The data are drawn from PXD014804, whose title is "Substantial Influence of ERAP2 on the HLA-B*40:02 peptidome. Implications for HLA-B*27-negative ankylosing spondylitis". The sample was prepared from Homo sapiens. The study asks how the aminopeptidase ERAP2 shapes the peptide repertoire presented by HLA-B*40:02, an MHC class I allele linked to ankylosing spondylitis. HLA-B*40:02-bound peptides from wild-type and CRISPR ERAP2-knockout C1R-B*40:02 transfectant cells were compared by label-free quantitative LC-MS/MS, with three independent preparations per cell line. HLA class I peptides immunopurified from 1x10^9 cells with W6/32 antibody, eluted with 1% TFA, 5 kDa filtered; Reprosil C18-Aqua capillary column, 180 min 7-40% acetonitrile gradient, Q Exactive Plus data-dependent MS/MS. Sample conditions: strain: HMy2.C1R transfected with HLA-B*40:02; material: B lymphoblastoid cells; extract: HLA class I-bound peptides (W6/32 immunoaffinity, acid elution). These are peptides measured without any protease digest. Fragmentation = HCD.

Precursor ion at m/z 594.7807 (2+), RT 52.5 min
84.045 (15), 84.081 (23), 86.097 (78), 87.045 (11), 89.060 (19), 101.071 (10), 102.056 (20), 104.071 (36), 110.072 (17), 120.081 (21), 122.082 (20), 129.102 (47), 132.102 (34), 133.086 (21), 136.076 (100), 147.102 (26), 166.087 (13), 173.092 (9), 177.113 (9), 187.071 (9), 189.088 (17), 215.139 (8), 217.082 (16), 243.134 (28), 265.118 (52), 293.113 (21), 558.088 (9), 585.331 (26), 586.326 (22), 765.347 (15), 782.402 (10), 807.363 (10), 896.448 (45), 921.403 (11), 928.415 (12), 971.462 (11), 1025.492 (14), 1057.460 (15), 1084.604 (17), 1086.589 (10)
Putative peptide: YENTRTYEL
Est. probability: 0.99
Modifications: none
Formula: C52H77N13O19
Calculated mass: 1187.5459 Da
Error: +0.8 ppm
Explained intensity: 51%
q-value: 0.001
Source protein: Trimethylguanosine synthase (TGS1, Q96RS0)
Residues: 163-171
Organism: Homo sapiens
Neutral mass: 1187.547 Da
Stretches of unproven order: T4-T6
Labelled peaks: imm(E-H2O) = 84.045 | imm(L/I) = 86.097 | imm(E) = 102.056 | y1+ = 132.102 | imm(Y) = 136.076 | y2-H2O+ = 243.134 | a2+ = 265.118 | b2+ = 293.113 | b6+ = 765.347 | y6+ = 782.402 | y7+ = 896.448 | b7+ = 928.415 | y8+ = 1025.492 | b8+ = 1057.460